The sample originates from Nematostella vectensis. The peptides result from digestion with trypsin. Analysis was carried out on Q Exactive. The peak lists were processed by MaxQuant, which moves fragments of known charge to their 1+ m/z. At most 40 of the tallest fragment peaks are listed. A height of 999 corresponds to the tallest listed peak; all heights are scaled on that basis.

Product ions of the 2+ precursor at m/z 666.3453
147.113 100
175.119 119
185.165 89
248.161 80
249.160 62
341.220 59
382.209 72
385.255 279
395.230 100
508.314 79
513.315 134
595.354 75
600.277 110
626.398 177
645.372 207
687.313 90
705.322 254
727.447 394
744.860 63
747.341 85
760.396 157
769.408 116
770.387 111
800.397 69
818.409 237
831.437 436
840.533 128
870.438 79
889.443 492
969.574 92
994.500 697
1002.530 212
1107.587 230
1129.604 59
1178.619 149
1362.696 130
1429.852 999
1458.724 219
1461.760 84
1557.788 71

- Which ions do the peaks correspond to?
  175.12 -> y1 | 385.26 -> y3 | 513.32 -> y4 | 626.40 -> y5 | 727.45 -> y6 | 840.53 -> y7 | 969.57 -> y8 | 1129.60 -> y9

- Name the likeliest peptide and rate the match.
  MAC[Carbamidomethyl]ELTLQPIR [0.99]

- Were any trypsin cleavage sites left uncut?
  Zero missed sites.

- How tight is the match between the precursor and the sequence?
  Theoretical m/z 666.3441; mass error +1.7 ppm.